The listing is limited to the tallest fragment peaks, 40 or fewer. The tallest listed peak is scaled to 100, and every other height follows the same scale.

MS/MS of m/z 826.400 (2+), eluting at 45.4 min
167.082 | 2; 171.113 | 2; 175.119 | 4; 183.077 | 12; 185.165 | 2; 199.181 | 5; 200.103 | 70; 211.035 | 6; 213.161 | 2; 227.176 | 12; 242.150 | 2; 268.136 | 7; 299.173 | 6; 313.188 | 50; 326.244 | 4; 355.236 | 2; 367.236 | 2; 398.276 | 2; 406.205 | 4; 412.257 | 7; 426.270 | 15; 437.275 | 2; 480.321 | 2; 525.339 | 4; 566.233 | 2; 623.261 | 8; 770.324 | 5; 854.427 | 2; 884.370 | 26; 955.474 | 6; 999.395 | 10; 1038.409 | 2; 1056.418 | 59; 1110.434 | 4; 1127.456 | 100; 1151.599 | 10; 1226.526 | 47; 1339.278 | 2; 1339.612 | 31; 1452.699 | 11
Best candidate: AQILVAGDNFGC[Carbamidomethyl]GSSR, firm, 99%
Mods: carbamidomethylation on C12 | Monoisotopic mass: 1650.7784 Da | From protein: 3-isopropylmalate dehydratase small subunit (leuD, Q579A4) | Precursor neutral mass: 1650.785 Da | Order not shown by the fragments: A1-Q2, G13-S15
Matched peaks:
m/z 175.12: y1+
m/z 406.21: y4+
m/z 566.23: y5+
m/z 623.26: y6+
m/z 770.32: y7+
m/z 884.37: y8+
m/z 999.40: y9+
m/z 1056.42: y10+
m/z 1127.46: y11+
m/z 1226.53: y12+
m/z 1339.61: y13+
m/z 1452.70: y14+
m/z 200.10: b2+
m/z 313.19: b3+
m/z 426.27: b4+
m/z 525.34: b5+
m/z 1038.41: y10-H2O+
m/z 1110.43: y11-NH3+
m/z 183.08: b2-NH3+
m/z 398.28: a4+
m/z 171.11: internal VA
m/z 185.17: internal LV-CO
m/z 199.18: internal IL-CO
m/z 213.16: internal LV
m/z 227.18: internal IL
m/z 242.15: internal QI
m/z 326.24: internal ILV
m/z 355.24: internal QIL

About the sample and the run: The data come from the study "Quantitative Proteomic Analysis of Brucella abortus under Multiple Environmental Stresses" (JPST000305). Source species: Brucella abortus. Sample details: strain: 104-M; material: cells. The sample was digested using trypsin. Spectra from Q Exactive.